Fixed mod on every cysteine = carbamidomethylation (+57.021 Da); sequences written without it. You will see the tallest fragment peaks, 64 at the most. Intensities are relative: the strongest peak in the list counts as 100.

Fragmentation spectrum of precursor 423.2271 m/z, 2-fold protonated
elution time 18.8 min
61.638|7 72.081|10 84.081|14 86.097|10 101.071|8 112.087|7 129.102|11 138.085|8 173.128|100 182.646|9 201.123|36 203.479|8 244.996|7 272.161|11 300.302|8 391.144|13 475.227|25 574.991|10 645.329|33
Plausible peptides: {"TVAVGNER": "strong, 90%"}
Elemental formula: C34H60N12O13
Calculated monoisotopic mass: 844.4403 Da
Precursor mass error: -0.7 ppm
Matched intensity: 66%
Bonds covered: 3 of 7
Protein: YhdL (BATR1942_02375, A0ABN3ZB98)
Taxon: Bacillus atrophaeus
Stretches of unproven order: T1-V2, G5-R8
Fragment assignments: 72.08 [imm. V] | 112.09 [imm. R-NH3] | 173.13 [a2+] | 201.12 [b2+] | 272.16 [b3+] | 475.23 [y4+] | 645.33 [y6+]

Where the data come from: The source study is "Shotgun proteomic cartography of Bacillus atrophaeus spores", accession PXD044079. The sample comes from Bacillus atrophaeus ATCC 9372. Sample details: strain: ATCC 9372; material: spores; extract: SDS-PAGE single band, trypsin digest. Proteins were digested with trypsin. Instrument: Q Exactive HF.